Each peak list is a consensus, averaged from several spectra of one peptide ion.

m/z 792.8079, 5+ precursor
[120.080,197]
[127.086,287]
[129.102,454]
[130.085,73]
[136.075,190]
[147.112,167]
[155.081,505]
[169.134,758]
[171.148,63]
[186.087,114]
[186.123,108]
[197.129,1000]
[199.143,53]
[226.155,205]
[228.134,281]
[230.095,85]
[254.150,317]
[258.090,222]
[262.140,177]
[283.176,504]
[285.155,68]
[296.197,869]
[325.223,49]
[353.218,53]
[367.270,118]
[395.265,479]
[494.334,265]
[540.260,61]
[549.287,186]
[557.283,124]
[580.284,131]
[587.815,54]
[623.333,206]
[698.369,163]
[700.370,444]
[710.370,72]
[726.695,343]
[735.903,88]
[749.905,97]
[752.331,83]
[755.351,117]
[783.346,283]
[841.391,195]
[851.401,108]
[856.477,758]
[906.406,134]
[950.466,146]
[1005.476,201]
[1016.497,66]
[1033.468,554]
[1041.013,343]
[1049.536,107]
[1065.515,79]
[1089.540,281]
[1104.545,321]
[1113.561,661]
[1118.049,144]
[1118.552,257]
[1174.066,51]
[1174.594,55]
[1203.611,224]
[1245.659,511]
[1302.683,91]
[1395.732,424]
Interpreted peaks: y1 +K = 147.112 | y2 +D = 262.140 | y5 +TSV = 549.287 | y8 +PPI = 856.477 | y10 +PC[+57.0215] = 1113.561 | y10++ = 557.283 | y13 +PGK = 1395.732 | y13++ = 698.369 | y20++ = 1041.013 | y21++ +P = 1089.540 | y21+++ = 726.695 | y22++ +G = 1118.049 | b2 +PV = 197.129 | b3 +V = 296.197 | b4 +V = 395.265 | b5 +V = 494.334 | b12++ = 587.815 | b13 +A = 1245.659 | b13++ = 623.333 | b15++ +PG = 700.370 | b16++ +V = 749.905 | y1-H2O = 129.102 | y1-NH3 = 130.085 | a2 = 169.134 | a4 = 367.270 | PG-CO internal = 127.086 | PG internal = 155.081 | VV-CO internal = 171.148 | QG internal = 186.087 | GK internal = 186.123 | VV internal = 199.143 | KP internal = 226.155 | VQ internal = 228.134 | PC[+57.0215]-CO internal = 230.095 | PGV internal = 254.150 | PC[+57.0215] internal = 258.090 | PGK internal = 283.176 | VQG internal = 285.155 | PGVV internal = 353.218 | PGKPC[+57.0215] internal = 540.260 | y22++ M+1 = 1118.552
Likeliest peptide: PVVVVVDQHGSGAPGVVQGPPC[+57.0215]SNGGLPGKPC[+57.0215]PPITSVDK - 0.90
Modifications: carbamidomethylation on C22 and carbamidomethylation on C32 | Bonds covered: 17 of 39 | Protein: Corneodesmosin (CDSN, Q15517) | Residues: 252-291 | Order not shown by the fragments: P1-V2, V6-G12, P14-G15, V17-Q18, P21-L27, P28-K30, P31-C32, P33-I35, T36-V38

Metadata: The sample under study is from Homo sapiens. Note that fragmentation was by HCD.